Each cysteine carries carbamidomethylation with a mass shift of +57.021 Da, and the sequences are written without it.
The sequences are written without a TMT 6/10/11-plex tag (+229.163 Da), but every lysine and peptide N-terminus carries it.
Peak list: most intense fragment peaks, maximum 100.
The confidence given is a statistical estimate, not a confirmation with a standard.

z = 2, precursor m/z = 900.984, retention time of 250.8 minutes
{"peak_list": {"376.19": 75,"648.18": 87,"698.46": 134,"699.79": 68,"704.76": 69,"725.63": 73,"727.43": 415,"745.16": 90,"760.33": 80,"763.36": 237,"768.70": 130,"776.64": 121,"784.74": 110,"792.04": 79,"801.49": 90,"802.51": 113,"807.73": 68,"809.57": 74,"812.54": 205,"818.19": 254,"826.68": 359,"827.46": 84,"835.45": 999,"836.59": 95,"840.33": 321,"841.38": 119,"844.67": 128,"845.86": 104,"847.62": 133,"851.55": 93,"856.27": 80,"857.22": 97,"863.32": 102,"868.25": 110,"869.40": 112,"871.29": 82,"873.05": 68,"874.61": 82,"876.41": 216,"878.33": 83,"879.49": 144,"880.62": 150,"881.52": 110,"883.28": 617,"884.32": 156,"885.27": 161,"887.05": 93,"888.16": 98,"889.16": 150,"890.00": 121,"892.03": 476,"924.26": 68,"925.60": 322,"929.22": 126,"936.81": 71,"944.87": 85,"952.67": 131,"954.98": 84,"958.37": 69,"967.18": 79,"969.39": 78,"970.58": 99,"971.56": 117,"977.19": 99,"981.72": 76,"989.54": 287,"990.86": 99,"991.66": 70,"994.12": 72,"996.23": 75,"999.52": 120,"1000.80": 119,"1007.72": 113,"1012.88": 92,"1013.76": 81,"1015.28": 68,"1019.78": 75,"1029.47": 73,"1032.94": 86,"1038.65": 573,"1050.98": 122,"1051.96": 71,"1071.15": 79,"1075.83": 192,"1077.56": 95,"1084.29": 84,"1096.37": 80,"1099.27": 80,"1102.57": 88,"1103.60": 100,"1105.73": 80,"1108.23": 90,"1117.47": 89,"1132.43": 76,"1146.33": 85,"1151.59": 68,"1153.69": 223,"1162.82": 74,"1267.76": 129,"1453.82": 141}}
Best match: QLNLNLLDNWDTL, very high, 99%
Modified residues: only the fixed ones
Intensity explained: 23%
Cleavages seen: 7 of 12
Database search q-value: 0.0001
Source protein: Apolipoprotein A-I (Apoa1, P04639)
Location: 64-76
Neutral mass: 1799.953 Da
Peptide ends: one end was not made by the enzyme
Residues whose order the peaks leave open: Q1-L4, D11-L13
Peak identities: [(648.18, "y5"), (698.46, "b4"), (763.36, "y6"), (812.54, "b5"), (876.41, "y7"), (892.03, "prec-H2O++"), (925.60, "b6"), (989.54, "y8"), (1038.65, "b7"), (1103.60, "y9"), (1153.69, "b8"), (1267.76, "b9"), (1453.82, "b10")]

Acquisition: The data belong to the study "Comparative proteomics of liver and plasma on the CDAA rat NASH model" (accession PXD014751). The sample was obtained from Rattus norvegicus. The sample: strain: Han Wistar (RjHan:WI); time: 12 weeks on diet; diet: CDAA and CSAA animals mixed in one TMT plex. The protein sample was treated with trypsin for digestion. Tandem mass spectra were obtained on Orbitrap Fusion Lumos by means of CID fragmentation. Low-resolution MS/MS; allow 0.5 m/z on fragment masses.